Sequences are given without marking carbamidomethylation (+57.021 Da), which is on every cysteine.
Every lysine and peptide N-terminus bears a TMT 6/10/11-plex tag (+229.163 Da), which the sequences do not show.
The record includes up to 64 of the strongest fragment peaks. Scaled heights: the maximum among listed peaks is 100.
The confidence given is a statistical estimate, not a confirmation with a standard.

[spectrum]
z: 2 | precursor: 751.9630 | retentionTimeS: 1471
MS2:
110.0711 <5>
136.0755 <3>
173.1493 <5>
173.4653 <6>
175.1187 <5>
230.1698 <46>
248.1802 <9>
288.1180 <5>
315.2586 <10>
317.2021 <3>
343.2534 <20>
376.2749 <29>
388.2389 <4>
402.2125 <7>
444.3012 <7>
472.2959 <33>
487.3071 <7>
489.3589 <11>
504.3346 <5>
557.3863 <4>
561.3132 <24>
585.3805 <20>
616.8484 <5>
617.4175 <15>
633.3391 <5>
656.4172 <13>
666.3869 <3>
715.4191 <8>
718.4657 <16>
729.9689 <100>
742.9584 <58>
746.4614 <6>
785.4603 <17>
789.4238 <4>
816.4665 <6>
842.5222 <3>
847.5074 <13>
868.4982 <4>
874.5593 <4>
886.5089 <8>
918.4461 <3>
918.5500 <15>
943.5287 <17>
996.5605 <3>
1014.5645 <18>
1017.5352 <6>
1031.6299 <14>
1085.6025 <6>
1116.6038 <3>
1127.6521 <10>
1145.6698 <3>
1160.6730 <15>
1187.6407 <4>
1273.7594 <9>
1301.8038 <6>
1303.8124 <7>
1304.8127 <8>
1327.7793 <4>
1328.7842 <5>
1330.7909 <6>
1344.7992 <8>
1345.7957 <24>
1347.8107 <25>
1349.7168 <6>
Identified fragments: 230.17 = whole tag, 315.26 = a1, 343.25 = b1, 376.27 = y1, 444.30 = a2, 472.30 = b2, 489.36 = y2, 557.39 = a3, 585.38 = b3, 617.42 = y3, 656.42 = b4, 718.47 = y4, 742.96 = precursor-H2O 2+, 785.46 = b5, 847.51 = y5, 868.50 = b6-H2O, 886.51 = b6, 918.55 = y6, 996.56 = b7-H2O, 1014.56 = b7, 1031.63 = y7, 1127.65 = b8, 1160.67 = y8
Candidate peptides:
- LELAETQLK (confidence 99%)
PTMs: only the fixed ones | Precursor mass error: -0.5 ppm | Matched intensity: 51% | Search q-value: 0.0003 | Protein's organism: Chaetomium thermophilum | Neutral mass: 1501.911 Da

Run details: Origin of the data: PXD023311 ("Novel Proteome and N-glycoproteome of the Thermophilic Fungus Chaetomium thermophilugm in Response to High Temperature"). Species: Thermochaetoides thermophila. Sample conditions: strain: CGMCC 3.17990; material: mycelium; medium: CCM medium; time: 3 days growth; temperature: 30, 50 and 55 °C mixed in one TMT set; fraction: 1. Digestion protease: trypsin. Spectra were acquired by HCD fragmentation; the instrument was Q Exactive Plus.